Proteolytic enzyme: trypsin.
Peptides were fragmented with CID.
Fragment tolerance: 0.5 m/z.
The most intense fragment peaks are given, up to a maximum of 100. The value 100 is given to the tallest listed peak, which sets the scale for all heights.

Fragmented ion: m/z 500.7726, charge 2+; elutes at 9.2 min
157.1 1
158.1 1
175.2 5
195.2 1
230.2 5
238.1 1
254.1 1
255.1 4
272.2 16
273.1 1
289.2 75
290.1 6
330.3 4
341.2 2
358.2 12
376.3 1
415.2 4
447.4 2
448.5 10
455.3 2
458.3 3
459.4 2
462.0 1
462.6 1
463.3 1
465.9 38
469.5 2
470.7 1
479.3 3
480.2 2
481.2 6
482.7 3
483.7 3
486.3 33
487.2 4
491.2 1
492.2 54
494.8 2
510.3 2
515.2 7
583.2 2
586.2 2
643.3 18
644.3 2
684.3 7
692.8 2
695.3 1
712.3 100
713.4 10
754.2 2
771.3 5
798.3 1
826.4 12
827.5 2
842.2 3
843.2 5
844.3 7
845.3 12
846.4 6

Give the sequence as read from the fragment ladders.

In neutral form, the 2+ precursor at m/z 500.7726 has a mass of 999.531 Da.

y-ion series, C-terminus onward, starting at 19.018 (water plus a proton):
y1 175.2: +156.2 = R
y2 289.2: +114.0 = N
y4 515.2: +226.0 = perhaps E + P, or L/I + L/I (order unknown)
y(n) 643.3: +128.1 = perhaps Q, or A + G (order unknown)
Spacing between the final y ion and MH+: 357.2 = Q with the terminal +229.16

Here is the b series, read from the N-terminus and starting from a proton (1.007):
b1 358.2: +357.2 = Q with the terminal +229.16
b2 415.2: +57.0 = G
b3 486.3: +71.1 = A
b5 712.3: +226.0 = perhaps E + P, or L/I + L/I (order unknown)
b6 826.4: +114.1 = N
Delta (MH+ - H2O - last b): 156.1 = R

So far the sequence reads [+229.1629]-QGA<226.0>NR, with masses in place of the unread parts.

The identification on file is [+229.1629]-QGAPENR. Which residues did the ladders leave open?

Gap 226.0 -> PE (226.095)
The peptide's calculated mass is 999.530 Da.

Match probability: 0.98
Assignments: 175.2 y1, 289.2 y2, 515.2 y4, 643.3 y6, 358.2 b1, 415.2 b2, 486.3 b3, 712.3 b5, 826.4 b6, 272.2 y2-NH3, 330.3 a1, 458.3 a3, 684.3 a5, 492.2 precursor-H2O++, 487.2 b3 13C, 644.3 y6 13C, 713.4 b5 13C, 827.5 b6 13C